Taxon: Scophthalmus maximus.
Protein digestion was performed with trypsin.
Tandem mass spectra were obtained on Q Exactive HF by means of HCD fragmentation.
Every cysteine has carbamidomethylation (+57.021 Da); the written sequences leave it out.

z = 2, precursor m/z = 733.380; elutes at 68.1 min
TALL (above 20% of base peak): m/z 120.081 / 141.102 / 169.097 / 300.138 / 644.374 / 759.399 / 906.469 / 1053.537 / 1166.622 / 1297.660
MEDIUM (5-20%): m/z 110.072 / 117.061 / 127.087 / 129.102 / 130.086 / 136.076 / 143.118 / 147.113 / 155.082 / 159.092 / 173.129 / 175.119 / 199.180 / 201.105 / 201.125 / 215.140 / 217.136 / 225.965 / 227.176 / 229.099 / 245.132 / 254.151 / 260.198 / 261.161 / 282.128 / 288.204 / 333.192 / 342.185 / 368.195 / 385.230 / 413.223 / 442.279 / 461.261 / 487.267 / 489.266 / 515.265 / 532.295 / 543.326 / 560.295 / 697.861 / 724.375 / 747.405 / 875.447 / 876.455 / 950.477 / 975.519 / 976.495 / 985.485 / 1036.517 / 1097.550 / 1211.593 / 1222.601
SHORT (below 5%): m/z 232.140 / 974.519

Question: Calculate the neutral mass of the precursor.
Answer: By the relation M = (m/z − 1.00728) × 2, M is 1464.745 Da.

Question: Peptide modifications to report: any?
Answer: No, nothing to report.

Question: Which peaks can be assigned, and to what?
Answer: y1 175.12, y2 232.14, y4 442.28, y5 543.33, y6 644.37, y7 759.40, y8 906.47, y9 1053.54, y10 1166.62, y11 1297.66, y12 2+ 697.86, b2 169.10, b3 300.14, b4 413.22, b5 560.30, y9-NH3 1036.52, b3-H2O 282.13, a2 141.10, a4 385.23, a5 532.30, prec-H2O 2+ 724.38, internal PM-CO 201.11, internal ML-CO 217.14, internal PM 229.10, internal ML 245.13, internal LF 261.16, internal PML 342.19, imm. F 120.08

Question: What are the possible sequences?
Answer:
#1 APMLFFDTTPIGR - 0.99

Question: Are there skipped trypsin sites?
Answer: No missed sites.